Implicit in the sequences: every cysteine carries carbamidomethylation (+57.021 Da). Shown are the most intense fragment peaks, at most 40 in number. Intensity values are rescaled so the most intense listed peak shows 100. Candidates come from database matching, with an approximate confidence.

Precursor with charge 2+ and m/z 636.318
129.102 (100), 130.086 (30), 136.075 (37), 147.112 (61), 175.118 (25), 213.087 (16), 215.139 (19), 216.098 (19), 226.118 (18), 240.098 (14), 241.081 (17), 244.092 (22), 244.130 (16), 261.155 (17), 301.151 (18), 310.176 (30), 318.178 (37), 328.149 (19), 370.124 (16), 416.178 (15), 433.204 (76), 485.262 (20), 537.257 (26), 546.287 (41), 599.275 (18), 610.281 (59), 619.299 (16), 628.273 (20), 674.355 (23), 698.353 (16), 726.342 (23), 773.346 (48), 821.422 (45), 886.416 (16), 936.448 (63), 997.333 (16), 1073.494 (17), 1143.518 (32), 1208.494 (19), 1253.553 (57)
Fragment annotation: 129.102 -> y1-H2O, 433.204 -> y4, 936.448 -> b8-H2O, 147.112 -> y1, 821.422 -> b7-H2O, 546.287 -> y5, 136.075 -> immonium Y, 318.178 -> y3, 1143.518 -> y10, 130.086 -> y1-NH3, 726.342 -> b6, 301.151 -> b3, 261.155 -> y2, 698.353 -> a6, 244.130 -> y2-NH3, 416.178 -> y4-NH3
Assignment: KGDYYVLN(deam)GNK - 0.98
Explained intensity: 52%
Bonds covered: 7 of 10
Protein match: Isovaleryl-CoA dehydrogenase, mitochondrial (g.26308, A0A1B6FE49)
Position in protein: 188-198

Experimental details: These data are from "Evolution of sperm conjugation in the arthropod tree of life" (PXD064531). Conditions of this sample: organism: Lepyronia quadrangularis; material: spermatostyles (pooled from several males); extract: SDS-PAGE gel slice, in-gel tryptic digest; fraction: gel slice 3. Proteolytic enzyme: trypsin. Acquired on Orbitrap Fusion Lumos.